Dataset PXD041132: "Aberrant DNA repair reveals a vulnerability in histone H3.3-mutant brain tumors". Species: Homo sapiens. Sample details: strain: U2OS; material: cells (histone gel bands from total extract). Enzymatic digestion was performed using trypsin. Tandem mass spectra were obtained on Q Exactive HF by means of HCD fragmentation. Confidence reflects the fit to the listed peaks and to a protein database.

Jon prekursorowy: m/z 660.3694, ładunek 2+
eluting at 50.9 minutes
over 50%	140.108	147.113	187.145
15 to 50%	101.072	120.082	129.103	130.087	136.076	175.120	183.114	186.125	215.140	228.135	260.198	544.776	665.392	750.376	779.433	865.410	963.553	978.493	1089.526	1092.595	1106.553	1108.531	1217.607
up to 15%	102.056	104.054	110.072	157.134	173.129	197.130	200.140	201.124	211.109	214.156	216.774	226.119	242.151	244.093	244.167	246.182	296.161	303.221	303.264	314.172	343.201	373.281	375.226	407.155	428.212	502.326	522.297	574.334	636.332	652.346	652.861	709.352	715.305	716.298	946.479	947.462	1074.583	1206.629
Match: LNEK(prop)NYELLK
Reliability: 90%
PTMs: propionylation on K4
Precursor mass error: +8.3 ppm
Matched intensity: 35%
From protein: V-type proton ATPase subunit H (ATP6V1H, Q9UI12)
Location: 383-392
Precursor neutral mass: 1318.724 Da
Matched peaks: y1 at 147.11, y2 at 260.20, y3 at 373.28, y4 at 502.33, y5 at 665.39, y6 at 779.43, y7 at 963.55, y8 at 1092.60, y9 at 1206.63, b2 at 228.14, b7 at 947.46, y1-H2O at 129.10, y1-NH3 at 130.09, y8-H2O at 1074.58, b2-NH3 at 211.11, a2 at 200.14, int NYE at 407.16, int NEK(prop) at 428.21, immonium E at 102.06, immonium Y at 136.08